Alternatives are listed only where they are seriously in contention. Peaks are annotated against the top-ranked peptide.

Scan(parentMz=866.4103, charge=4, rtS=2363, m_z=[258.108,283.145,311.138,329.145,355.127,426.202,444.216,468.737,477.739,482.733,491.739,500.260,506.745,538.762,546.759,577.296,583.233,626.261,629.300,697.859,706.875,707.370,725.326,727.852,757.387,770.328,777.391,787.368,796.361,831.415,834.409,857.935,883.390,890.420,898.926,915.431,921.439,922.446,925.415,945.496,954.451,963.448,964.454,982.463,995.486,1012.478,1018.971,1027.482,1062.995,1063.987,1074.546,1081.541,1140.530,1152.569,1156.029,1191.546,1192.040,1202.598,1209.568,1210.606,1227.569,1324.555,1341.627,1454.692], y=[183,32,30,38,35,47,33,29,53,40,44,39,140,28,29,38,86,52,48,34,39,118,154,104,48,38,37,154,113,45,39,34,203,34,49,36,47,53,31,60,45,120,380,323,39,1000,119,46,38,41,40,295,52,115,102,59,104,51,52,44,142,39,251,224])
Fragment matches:
ion	m/z
y4	500.260
y5	629.300
y7	787.368
y8	915.431
y9	1012.478
y9++	506.745
y10	1140.530
y11	1227.569
y12	1341.627
y13	1454.692
y13++	727.852
y14++	777.391
y15++	834.409
y16++	898.926
y17++	963.448
y18++	1027.482
y19++	1062.995
y21++	1156.029
y22++	1191.546
b5	626.261
b6	725.326
b7	796.361
b8	883.390
b9	982.463
b9++	491.739
b10	1081.541
b11	1152.569
y7-NH3	770.328
y11-H2O	1209.568
y16-NH3++	890.420
y17-H2O++	954.451
y18-NH3++	1018.971
b9-H2O	964.454
b9-H2O++	482.733
internal QE	258.108
internal EAQ	329.145
y22++ iso1	1192.040
What it could be:
#1 IMEDHVASVVAGEAQEENVINSQPQGTETSHR - 0.99
Chemical formula: C142H228N44O55S | Calculated mass: 3461.6117 Da | Precursor mass error: +0.1 ppm | Intensity explained: 81% | Cleavages seen: 22 of 31 | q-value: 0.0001 | Source protein: Dense granule protein GRA14 (TGGT1_239740, A0A125YJW1) | Location: 232-263 | Precursor neutral mass: 3461.612 Da | Order taken from the database: I1-H5, G12-E13, G26-T27, T29-R32

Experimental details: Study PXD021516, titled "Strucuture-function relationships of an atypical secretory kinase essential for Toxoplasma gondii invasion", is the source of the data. Organism: Toxoplasma gondii GT1. RON4 immunoprecipitate run into SDS-PAGE gel, in-gel trypsin digestion, nanoLC (Easy nLC 1000, C18) on Q Exactive Plus Orbitrap. Proteolysis was carried out with trypsin. Mass spectrometer: Q Exactive Plus.